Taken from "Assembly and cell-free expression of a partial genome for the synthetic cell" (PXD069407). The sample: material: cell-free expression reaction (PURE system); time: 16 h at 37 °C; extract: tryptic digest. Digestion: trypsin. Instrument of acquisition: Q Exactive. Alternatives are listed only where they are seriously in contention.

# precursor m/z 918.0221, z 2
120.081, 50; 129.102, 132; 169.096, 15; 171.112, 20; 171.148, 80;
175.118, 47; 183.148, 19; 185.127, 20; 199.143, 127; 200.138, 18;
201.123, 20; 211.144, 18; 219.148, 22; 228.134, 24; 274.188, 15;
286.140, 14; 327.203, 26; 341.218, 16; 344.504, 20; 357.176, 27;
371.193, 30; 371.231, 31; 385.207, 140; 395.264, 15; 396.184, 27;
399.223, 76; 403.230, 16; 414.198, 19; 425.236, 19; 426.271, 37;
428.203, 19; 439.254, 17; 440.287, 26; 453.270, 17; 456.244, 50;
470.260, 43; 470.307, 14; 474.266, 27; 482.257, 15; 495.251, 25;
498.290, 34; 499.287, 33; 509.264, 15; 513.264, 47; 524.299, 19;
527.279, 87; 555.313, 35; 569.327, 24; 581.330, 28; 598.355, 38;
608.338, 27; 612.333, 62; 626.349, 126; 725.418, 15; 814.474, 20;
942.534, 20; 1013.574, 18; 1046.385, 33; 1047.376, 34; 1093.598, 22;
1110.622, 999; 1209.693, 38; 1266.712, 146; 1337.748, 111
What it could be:
* VVADIAGVPAQINIAEVR, 0.99
Modifications: none
Precursor mass error: -0.9 ppm
Share of listed intensity explained: 69%
Cleavages seen: 13 of 17
Source protein: Small ribosomal subunit protein uS3 (rpsC, P0A7V5)
Protein positions: 90-107
Observed mass: 1834.030 Da
Peaks accounted for: y1+ +R (175.118) | y2+ +V (274.188) | y3+ +E (403.230) | y4+ +A (474.266) | y7+ +INI (814.474) | y8+ +Q (942.534) | y9+ +A (1013.574) | y10+ +P (1110.622) | y11+ +V (1209.693) | y12+ +G (1266.712) | y13+ +A (1337.748) | b2+ +VV (199.143) | b4+ +AD (385.207) | b5+ +I (498.290) | b6+ +A (569.327) | b7+ +G (626.349) | b8+ +V (725.418) | y10-NH3+ (1093.598) | b7-H2O+ (608.338) | a2+ (171.148) | a7+ (598.355) | internal-PA (169.096) | internal-VA (171.112) | internal-IA (185.127) | internal-IN-CO (200.138) | internal-IN (228.134) | internal-VAD (286.140) | internal-INI (341.218) | internal-DIAG (357.176) | internal-ADIA (371.193) | internal-VADI (399.223)